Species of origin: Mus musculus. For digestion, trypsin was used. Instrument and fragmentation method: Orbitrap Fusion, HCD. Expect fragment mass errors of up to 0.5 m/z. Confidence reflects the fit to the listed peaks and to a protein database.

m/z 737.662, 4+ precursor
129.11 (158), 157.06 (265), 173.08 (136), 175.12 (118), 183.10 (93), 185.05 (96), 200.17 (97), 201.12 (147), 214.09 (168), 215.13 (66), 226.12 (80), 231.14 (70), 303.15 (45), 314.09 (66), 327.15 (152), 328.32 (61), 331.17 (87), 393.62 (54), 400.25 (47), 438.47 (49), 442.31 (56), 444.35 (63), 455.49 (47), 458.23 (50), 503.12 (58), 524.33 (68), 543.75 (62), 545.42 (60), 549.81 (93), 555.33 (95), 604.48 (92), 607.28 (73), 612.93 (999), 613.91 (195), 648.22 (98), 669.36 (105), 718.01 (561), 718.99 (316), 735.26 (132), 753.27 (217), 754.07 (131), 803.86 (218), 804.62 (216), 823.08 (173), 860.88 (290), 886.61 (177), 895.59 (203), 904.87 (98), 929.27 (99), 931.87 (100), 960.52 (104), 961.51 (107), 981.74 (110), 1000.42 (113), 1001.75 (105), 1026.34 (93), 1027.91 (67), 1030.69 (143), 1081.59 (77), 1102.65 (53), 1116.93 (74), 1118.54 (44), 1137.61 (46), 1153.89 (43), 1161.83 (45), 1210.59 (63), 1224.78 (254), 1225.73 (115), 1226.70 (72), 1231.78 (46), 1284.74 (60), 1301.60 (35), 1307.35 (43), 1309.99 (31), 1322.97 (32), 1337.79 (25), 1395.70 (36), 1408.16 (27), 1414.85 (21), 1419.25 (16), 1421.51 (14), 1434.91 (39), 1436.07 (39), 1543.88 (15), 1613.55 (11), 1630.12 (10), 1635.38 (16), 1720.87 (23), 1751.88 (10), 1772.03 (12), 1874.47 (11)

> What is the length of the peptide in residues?
27 residues.

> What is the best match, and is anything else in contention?
#1 VNLDSLGESISLLTAPLPQTIHMTLKR - very high, 98%

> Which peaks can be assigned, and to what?
y_1 (175.12), y_2 (303.15), y_5 (648.22), y_10 (1224.78), y_10²⁺ (612.93), y_11 (1337.79), y_11²⁺ (669.36), y_12 (1434.91), y_12²⁺ (718.01), y_13²⁺ (753.27), y_14²⁺ (803.86), y_15²⁺ (860.88), y_17²⁺ (960.52), y_21²⁺ (1153.89), b_2 (214.09), b_3 (327.15), b_4 (442.31), y_1-H2O (157.06), y_10 isotope (1225.73), y_12 isotope (1436.07)

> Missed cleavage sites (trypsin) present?
The missed-cleavage count is 1, with no cut after K26.

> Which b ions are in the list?
b2, b3 and b4.

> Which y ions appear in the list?
y1, y2, y5, y10, y11, y12, y13, y14, y15, y17 and y21.

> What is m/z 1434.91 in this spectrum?
The peak at m/z 1434.91 is y_12: the last 12 residues (PLPQTIHMTLKR), charge 1+.